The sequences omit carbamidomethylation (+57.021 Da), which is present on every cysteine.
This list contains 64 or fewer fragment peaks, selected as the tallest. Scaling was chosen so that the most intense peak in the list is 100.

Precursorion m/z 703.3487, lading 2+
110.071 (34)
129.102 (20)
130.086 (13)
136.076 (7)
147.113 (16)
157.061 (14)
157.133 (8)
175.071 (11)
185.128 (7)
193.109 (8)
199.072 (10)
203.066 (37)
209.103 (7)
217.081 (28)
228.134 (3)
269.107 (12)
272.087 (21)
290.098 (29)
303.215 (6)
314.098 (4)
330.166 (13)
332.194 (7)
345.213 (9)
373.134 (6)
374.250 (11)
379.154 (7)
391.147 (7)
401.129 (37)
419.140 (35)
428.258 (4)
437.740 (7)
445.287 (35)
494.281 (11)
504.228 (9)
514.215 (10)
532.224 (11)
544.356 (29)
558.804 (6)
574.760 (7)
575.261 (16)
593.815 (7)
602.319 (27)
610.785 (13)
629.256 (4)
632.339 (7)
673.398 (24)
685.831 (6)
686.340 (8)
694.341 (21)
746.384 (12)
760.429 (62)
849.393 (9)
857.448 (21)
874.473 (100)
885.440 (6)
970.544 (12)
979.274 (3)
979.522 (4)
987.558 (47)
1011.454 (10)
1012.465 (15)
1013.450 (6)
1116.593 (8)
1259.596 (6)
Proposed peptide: SDSELNSEVAARK
ID confidence: almost certain
Not ruled out: none close
Elemental formula: C56H96N18O24
Mass error: -1.2 ppm
Bonds covered: 11 of 12
Protein's organism: Homo sapiens
Observed mass: 1404.683 Da
Peak labels:
129.102,y1-H2O
130.086,y1-NH3
147.113,y1
175.071,a2
199.072,int(SE-H2O)
203.066,b2
217.081,int(SE)
228.134,int(LN)
272.087,b3-H2O
290.098,b3
303.215,y2
330.166,int(SEL)
374.250,y3
391.147,a4
401.129,b4-H2O
419.140,b4
428.258,y4-NH3
437.740,y8++
445.287,y4
494.281,y9++
504.228,a5
514.215,b5-H2O
532.224,b5
544.356,y5
558.804,y10++
602.319,y11++
673.398,y6
694.341,precursor-H2O++
760.429,y7
857.448,y8-NH3
874.473,y8
987.558,y9
1116.593,y10
1259.596,b12

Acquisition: Organism of origin: Homo sapiens. Experimental condition: method: Q Exactive, LC-MS/MS. Enzyme used for proteolysis: trypsin. The experiment used HCD for fragmentation.